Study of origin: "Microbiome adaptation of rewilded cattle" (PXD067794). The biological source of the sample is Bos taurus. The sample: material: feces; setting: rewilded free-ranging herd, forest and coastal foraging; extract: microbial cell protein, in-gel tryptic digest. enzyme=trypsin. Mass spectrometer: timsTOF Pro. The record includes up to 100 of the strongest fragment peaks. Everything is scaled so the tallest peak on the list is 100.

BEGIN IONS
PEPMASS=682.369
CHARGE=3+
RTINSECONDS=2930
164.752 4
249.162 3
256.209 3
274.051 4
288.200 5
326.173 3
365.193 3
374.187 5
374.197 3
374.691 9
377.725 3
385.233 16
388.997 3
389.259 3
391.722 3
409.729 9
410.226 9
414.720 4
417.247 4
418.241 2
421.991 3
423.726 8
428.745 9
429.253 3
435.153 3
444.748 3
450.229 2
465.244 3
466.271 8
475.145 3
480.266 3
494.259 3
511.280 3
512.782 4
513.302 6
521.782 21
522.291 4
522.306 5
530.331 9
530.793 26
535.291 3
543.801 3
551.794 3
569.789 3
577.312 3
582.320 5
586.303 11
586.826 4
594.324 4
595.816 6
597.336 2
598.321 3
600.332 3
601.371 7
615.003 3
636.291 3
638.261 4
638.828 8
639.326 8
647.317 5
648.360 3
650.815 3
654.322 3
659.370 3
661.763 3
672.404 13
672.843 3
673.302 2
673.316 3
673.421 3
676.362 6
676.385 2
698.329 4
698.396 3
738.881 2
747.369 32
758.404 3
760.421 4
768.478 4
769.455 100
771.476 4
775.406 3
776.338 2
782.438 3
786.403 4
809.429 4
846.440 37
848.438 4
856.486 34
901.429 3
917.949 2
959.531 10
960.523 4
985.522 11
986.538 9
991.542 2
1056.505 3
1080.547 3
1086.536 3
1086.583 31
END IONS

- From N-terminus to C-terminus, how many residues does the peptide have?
  19 residues in total.

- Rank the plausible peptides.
  ALKEASM[Oxidation]VITESPAALQ[Deamidated]LR - high, 99%

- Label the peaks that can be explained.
  - y2, 288.20
- b7^2+, 374.19
- y7^2+, 385.23
- b8-H2O^2+, 414.72
- y3, 417.25
- b8^2+, 423.73
- y8^2+, 428.75
- EASM[Oxidation] internal, 435.15
- b9^2+, 480.27
- b5, 513.30
- b10-H2O^2+, 521.78
- y4, 530.33
- b10^2+, 530.79
- y10^2+, 543.80
- b6-H2O, 582.32
- b11-H2O^2+, 586.30
- b6, 600.33
- y5, 601.37
- b12^2+, 638.83
- b12^2+ M+1, 639.33
- y6, 672.40
- precursor-H2O^3+, 676.36
- b7, 747.37
- b15^2+, 758.40
- y7, 769.46
- b8-CH4SO, 782.44
- b8, 846.44
- y8, 856.49
- b9, 959.53
- y9, 985.52
- y10, 1086.58

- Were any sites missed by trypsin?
  1 missed: after K3.

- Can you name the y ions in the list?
  y2, y3, y4, y5, y6, y7, y8, y9 and y10.